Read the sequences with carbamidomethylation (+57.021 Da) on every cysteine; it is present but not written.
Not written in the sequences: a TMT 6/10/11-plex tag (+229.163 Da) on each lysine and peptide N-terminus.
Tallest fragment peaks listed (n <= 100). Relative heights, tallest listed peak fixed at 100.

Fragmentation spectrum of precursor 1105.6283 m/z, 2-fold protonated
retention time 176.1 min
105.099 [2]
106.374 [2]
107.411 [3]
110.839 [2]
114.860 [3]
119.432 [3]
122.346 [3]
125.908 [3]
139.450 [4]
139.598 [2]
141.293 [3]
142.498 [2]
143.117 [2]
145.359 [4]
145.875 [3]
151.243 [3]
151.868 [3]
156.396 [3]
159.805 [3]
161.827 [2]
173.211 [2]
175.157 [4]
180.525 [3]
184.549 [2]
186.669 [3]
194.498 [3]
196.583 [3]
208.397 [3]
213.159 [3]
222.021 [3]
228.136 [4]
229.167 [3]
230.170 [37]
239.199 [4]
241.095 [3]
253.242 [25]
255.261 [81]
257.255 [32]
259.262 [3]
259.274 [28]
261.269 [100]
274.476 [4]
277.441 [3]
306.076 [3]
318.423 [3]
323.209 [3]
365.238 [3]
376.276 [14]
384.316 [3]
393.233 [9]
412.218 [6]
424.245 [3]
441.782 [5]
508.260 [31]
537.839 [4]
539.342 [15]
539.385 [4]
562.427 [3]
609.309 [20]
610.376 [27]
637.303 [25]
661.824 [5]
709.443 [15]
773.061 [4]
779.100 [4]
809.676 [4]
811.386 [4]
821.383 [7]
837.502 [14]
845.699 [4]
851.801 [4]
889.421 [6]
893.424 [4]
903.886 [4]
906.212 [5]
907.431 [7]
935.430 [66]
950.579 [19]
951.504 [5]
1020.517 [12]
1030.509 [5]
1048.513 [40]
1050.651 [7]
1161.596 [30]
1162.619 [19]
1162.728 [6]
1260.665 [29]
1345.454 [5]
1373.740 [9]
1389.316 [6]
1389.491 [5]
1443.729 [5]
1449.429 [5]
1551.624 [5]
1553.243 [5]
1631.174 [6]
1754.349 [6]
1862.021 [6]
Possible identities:
1. YDEPSNIIVLQVAYK (0.99)
Error: +0.9 ppm | Neutral mass: 2209.242 Da
Fragment ions: 230.17 [cleaved tag], 365.24 [a1], 376.28 [y1], 393.23 [b1], 412.22 [PSNI internal], 508.26 [b2], 539.34 [y2], 609.31 [a3], 610.38 [y3], 637.30 [b3], 709.44 [y4], 821.38 [b5], 837.50 [y5], 907.43 [a6], 935.43 [b6], 950.58 [y6], 1020.52 [a7], 1030.51 [b7-H2O], 1048.51 [b7], 1161.60 [b8], 1162.73 [y8], 1260.67 [b9], 1373.74 [b10]

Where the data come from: The sample analysed here came from Mytilus galloprovincialis. Experimental condition: run type: fraction series; material: gills; mixed conditions: control, solvent control (acetone) and TDCPP 10 µg/L at 7 and 28 days; extract: high pH reversed-phase peptide fraction; fraction: fraction 5. The protease used was trypsin. Acquisition was done on LTQ Orbitrap Elite.